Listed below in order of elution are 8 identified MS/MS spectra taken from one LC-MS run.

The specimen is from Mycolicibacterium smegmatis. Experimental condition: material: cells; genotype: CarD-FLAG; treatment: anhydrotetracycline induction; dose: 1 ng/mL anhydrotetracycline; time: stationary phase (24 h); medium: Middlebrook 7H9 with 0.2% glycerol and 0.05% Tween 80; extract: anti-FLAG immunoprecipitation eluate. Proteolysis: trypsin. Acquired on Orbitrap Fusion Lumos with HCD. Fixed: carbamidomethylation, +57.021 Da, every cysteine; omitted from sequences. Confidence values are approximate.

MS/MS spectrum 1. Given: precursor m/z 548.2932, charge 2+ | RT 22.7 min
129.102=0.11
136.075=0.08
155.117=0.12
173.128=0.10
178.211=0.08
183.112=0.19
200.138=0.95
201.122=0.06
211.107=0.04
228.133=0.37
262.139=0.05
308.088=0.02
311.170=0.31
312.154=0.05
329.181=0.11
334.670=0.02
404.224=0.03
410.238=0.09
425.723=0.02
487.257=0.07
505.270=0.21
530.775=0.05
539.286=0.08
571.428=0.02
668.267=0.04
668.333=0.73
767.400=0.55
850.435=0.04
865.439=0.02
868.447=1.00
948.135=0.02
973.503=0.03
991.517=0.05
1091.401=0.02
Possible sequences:
1. NLTVYTQTR: 0.99
Molecular formula: C47H78N14O16 | Precursor mass error: -0.2 ppm | Bond coverage: 5 of 8
Peak assignments: y3 = 404.224, y4 = 505.270, y5 = 668.333, y5^2 = 334.670, y6 = 767.400, y7 = 868.447, b2 = 228.133, b3 = 329.181, y4-H2O = 487.257, y7-H2O = 850.435, y7-H2O^2 = 425.723, b2-NH3 = 211.107, b3-H2O = 311.170, b3-NH3 = 312.154, b4-H2O = 410.238, a2 = 200.138, precursor-H2O^2 = 539.286, internal TV-CO = 173.128, internal TV-H2O = 183.112, internal TV = 201.122, immonium Y = 136.075

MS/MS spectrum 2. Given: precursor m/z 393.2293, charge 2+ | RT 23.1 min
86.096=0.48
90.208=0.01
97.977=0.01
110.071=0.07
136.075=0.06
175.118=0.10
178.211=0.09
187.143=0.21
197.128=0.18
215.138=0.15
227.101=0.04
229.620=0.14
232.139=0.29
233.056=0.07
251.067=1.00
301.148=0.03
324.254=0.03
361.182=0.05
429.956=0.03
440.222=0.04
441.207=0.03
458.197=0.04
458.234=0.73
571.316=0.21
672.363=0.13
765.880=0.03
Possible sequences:
1. LTIPEGR: 0.99
Molecular formula: C34H60N10O11 | Precursor mass error: -0.3 ppm | Bond coverage: 6 of 6
Peak assignments: y1 = 175.118, y2 = 232.139, y3 = 361.182, y4 = 458.234, y4^2 = 229.620, y5 = 571.316, y6 = 672.363, b2 = 215.138, y4-H2O = 440.222, y4-NH3 = 441.207, b2-H2O = 197.128, a2 = 187.143, internal PE = 227.101, immonium L/I = 86.096

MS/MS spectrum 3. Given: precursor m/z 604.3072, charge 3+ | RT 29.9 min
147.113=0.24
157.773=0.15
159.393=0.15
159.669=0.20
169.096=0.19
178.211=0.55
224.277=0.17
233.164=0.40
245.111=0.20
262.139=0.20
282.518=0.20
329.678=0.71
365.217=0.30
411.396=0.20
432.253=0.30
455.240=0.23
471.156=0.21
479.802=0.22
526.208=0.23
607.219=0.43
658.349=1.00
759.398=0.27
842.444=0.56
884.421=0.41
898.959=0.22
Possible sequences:
1. FIISHNGDPATPEGISR: 0.90
Molecular formula: C79H123N23O26 | Precursor mass error: -0.7 ppm | Bond coverage: 4 of 16
Peak assignments: y4 = 432.253, y6 = 658.349, y6^2 = 329.678, y7 = 759.398, b8 = 884.421, y9-H2O^2 = 455.240, a2 = 233.164, internal PA = 169.096

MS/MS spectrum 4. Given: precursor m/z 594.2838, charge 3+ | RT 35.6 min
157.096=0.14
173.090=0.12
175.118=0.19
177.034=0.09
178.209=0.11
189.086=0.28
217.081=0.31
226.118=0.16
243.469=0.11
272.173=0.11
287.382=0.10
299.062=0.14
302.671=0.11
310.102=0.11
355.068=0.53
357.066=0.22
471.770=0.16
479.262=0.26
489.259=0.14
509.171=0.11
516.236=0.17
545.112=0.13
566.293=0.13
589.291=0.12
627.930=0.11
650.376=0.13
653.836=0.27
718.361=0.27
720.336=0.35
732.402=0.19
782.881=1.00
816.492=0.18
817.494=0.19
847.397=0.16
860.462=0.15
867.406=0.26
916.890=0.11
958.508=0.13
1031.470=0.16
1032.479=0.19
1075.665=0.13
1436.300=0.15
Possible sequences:
1. SEEEIRAEAAELYDR: 0.90
Molecular formula: C74H117N21O30 | Precursor mass error: +1.1 ppm | Bond coverage: 6 of 14
Peak assignments: y1 = 175.118, y4 = 566.293, y11^2 = 653.836, y12^2 = 718.361, y13^2 = 782.881, y14^2 = 847.397, b2 = 217.081, a2 = 189.086

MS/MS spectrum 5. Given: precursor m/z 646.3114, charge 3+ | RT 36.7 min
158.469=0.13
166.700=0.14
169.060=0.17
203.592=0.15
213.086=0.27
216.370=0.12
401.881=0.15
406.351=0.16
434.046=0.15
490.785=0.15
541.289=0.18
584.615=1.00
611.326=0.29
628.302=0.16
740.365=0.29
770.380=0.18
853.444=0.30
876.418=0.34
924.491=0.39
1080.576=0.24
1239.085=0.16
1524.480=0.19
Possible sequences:
1. ANPDMEAQGVAIEAHLDR: 0.90
Molecular formula: C80H129N25O29S | Precursor mass error: +0.8 ppm | Bond coverage: 7 of 17
Peak assignments: y5 = 611.326, y6 = 740.365, y7 = 853.444, y8 = 924.491, y10 = 1080.576, y14^2 = 770.380, y16^2 = 876.418, y16^3 = 584.615, b2-NH3 = 169.060, internal PD = 213.086

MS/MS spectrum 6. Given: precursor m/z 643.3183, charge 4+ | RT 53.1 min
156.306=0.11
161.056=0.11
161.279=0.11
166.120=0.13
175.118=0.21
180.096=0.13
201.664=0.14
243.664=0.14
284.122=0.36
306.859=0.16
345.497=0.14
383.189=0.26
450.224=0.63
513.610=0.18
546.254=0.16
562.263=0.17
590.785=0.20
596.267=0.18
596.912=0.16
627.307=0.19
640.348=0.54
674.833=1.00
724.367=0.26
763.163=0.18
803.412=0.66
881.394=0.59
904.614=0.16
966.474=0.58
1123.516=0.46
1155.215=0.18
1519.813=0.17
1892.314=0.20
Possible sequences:
1. TEHDLLGDLEVPADVYYGVHTAR: 0.90
Molecular formula: C114H172N30O38 | Precursor mass error: -0.3 ppm | Bond coverage: 9 of 22
Peak assignments: y1 = 175.118, y6 = 640.348, y7 = 803.412, y8 = 966.474, y10^2 = 590.785, y12^2 = 674.833, y12^3 = 450.224, y13^2 = 724.367, b5 = 596.267, b8 = 881.394, b10 = 1123.516, b10^2 = 562.263, internal PAD = 284.122, internal VPAD = 383.189, internal PADVY = 546.254

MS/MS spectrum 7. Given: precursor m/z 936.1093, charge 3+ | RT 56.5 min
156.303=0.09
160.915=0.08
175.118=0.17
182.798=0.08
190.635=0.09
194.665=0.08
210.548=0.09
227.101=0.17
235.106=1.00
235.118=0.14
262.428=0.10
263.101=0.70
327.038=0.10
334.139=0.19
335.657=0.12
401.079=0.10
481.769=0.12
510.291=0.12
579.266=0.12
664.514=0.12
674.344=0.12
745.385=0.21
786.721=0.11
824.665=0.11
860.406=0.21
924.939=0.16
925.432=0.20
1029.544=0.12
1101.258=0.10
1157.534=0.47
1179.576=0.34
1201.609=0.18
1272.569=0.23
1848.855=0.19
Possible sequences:
1. DFADPEVALPHAVTADPAEDAAALEDR: 0.90
Molecular formula: C121H184N32O45 | Precursor mass error: -1.2 ppm | Bond coverage: 10 of 26
Peak assignments: y1 = 175.118, y6 = 674.344, y7 = 745.385, y8 = 860.406, y11 = 1157.534, y11^2 = 579.266, y12 = 1272.569, y18 = 1848.855, y18^2 = 924.939, y23^2 = 1179.576, b2 = 263.101, b3 = 334.139, a2 = 235.106, internal PE = 227.101, internal PH = 235.118, internal PEVAL = 510.291

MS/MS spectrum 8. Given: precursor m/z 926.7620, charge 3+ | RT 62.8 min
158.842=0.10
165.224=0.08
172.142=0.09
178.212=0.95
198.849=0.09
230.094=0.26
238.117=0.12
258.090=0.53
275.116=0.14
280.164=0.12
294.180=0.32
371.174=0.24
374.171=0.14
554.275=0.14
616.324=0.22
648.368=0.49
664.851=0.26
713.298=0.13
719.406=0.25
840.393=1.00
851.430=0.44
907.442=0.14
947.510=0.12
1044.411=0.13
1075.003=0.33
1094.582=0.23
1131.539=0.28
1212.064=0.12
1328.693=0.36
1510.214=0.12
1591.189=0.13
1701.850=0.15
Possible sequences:
1. AGMPCLGCTEPEFPHFDLAPGTVFK: 0.90
Molecular formula: C125H184N30O36S3 | Precursor mass error: -0.4 ppm | Bond coverage: 11 of 24
Peak assignments: y2 = 294.180, y6 = 648.368, y7 = 719.406, y9 = 947.510, y10 = 1094.582, y11^2 = 616.324, y12 = 1328.693, y12^2 = 664.851, y15 = 1701.850, y15^2 = 851.430, y19^2 = 1075.003, y20^2 = 1131.539, y22^3 = 840.393, y16-NH3^2 = 907.442, internal PC-CO = 230.094, internal PC = 258.090, internal PCL = 371.174, internal PEF = 374.171